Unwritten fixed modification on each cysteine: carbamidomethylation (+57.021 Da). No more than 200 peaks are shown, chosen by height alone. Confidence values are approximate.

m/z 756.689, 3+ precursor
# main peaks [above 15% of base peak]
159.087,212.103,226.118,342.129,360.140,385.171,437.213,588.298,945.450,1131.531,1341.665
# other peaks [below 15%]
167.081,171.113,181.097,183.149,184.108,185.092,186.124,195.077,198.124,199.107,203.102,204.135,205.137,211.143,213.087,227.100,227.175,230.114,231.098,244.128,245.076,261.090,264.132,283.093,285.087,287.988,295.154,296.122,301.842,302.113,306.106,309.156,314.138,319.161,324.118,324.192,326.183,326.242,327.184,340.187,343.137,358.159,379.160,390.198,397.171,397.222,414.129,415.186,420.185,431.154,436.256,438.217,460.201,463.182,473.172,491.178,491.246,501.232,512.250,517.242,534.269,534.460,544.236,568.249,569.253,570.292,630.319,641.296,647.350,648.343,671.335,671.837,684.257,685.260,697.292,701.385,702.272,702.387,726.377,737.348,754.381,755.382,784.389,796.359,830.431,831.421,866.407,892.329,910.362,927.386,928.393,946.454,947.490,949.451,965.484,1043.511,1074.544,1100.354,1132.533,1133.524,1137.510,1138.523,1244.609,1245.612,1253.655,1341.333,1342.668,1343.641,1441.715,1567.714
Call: ETEMPNPQPLWDEIPTADGK
Assignment confidence: 99%
Modified residues: none
Calculated mass: 2267.0416 Da
Organism: Sordaria macrospora
Observed mass: 2267.045 Da
Residues the ladder does not order: E1-T2, P5-N6, P7-Q8, G19-K20
What each peak is: PT-CO internal at 171.113 | PT-H2O internal at 181.097 | PL-CO internal at 183.149 | PN-CO internal at 184.108 | y2-H2O at 186.124 | PQ-CO internal at 198.124 | PT internal at 199.107 | a2 at 203.102 | y2 at 204.135 | y2 isotope at 205.137 | PL internal at 211.143 | PN internal at 212.103 | b2-H2O at 213.087 | PQ internal at 226.118 | b2 at 231.098 | DE internal at 245.076 | EM internal at 261.090 | WD internal at 302.113 | PNP internal at 309.156 | y3 at 319.161 | EIP internal at 340.187 | b3-H2O at 342.129 | DEI internal at 358.159 | b3 at 360.140 | PTAD internal at 385.171 | y4 at 390.198 | PLW internal at 397.222 | WDE internal at 431.154 | PQPL internal at 436.256 | PNPQ internal at 437.213 | PNPQ internal isotope at 438.217 | a4 at 463.182 | b4-H2O at 473.172 | b4 at 491.178 | y5 at 491.246 | PLWD internal at 512.250 | PNPQP internal at 534.269 | LWDE internal at 544.236 | y6-H2O at 570.292 | y6 at 588.298 | PLWDE internal at 641.296 | PNPQPL internal at 647.350 | y12++ at 671.335 | b6-H2O at 684.257 | b6-H2O isotope at 685.260 | y7 at 701.385 | b6 at 702.272 | y7 isotope at 702.387 | PLWDEI internal at 754.381 | PLWDEI internal isotope at 755.382 | y8 at 830.431 | b8-NH3 at 910.362 | b8 at 927.386 | b8 isotope at 928.393 | y9 at 945.450 | y9 isotope at 946.454 | y10 at 1131.531 | y10 isotope at 1132.533 | b10 at 1137.510 | y11 at 1244.609 | y11 isotope at 1245.612 | y12 at 1341.665 | y12 isotope at 1342.668

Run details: The biological material was derived from Sordaria macrospora. Recorded for this sample: strain: R19027 (wild type); genotype: wild type; genome: PRJNA391581; material: mycelium; time: 7 days; medium: BMM liquid medium; method: trypsin digestion, pH 8. Cleaved with trypsin.